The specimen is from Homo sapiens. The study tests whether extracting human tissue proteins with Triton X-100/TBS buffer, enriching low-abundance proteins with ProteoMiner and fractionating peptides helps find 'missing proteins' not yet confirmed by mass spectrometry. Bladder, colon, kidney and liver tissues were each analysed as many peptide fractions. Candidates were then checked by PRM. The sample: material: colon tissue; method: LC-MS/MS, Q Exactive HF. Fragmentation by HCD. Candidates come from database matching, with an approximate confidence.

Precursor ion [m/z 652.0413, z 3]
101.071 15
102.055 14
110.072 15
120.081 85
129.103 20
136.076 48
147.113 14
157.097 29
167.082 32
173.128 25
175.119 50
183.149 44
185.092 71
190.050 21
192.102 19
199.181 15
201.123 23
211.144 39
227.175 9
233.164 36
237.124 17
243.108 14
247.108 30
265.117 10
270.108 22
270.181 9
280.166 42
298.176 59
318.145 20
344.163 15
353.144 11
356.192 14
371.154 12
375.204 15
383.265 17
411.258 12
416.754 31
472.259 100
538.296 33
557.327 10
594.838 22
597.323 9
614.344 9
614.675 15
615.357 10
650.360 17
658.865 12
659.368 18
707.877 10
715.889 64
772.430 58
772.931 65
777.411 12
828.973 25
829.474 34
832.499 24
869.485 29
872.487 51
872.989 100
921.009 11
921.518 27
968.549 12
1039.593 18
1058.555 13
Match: LPSILNQLGADSLTSLRR
Posterior probability: 0.99
Other possibilities: none found
Monoisotopic mass: 1953.1007 Da
Explained intensity: 51%
Backbone bonds with an ion: 10 of 17
Observed mass: 1953.102 Da
Annotated peaks:
101.071 15 immonium Q
102.055 14 unassigned
110.072 15 unassigned
120.081 85 unassigned
129.103 20 unassigned
136.076 48 unassigned
147.113 14 unassigned
157.097 29 unassigned
167.082 32 unassigned
173.128 25 unassigned
175.119 50 y1
183.149 44 a2
185.092 71 unassigned
190.050 21 unassigned
192.102 19 unassigned
199.181 15 unassigned
201.123 23 unassigned
211.144 39 b2
227.175 9 unassigned
233.164 36 unassigned
237.124 17 unassigned
243.108 14 unassigned
247.108 30 unassigned
265.117 10 unassigned
270.108 22 unassigned
270.181 9 a3
280.166 42 b3-H2O
298.176 59 b3
318.145 20 unassigned
344.163 15 unassigned
353.144 11 unassigned
356.192 14 LNQ internal
371.154 12 unassigned
375.204 15 unassigned
383.265 17 a4
411.258 12 b4
416.754 31 y7 2+
472.259 100 unassigned
538.296 33 y10 2+
557.327 10 unassigned
594.838 22 y11 2+
597.323 9 unassigned
614.344 9 y17 3+
614.675 15 y17 3+ iso1
615.357 10 y5-NH3
650.360 17 y12-NH3 2+
658.865 12 y12 2+
659.368 18 y12 2+ iso1
707.877 10 unassigned
715.889 64 y13 2+
772.430 58 y14 2+
772.931 65 y14 2+ iso1
777.411 12 unassigned
828.973 25 y15 2+
829.474 34 y15 2+ iso1
832.499 24 y7
869.485 29 unassigned
872.487 51 y16 2+
872.989 100 y16 2+ iso1
921.009 11 y17 2+
921.518 27 unassigned
968.549 12 unassigned
1039.593 18 unassigned
1058.555 13 y10-NH3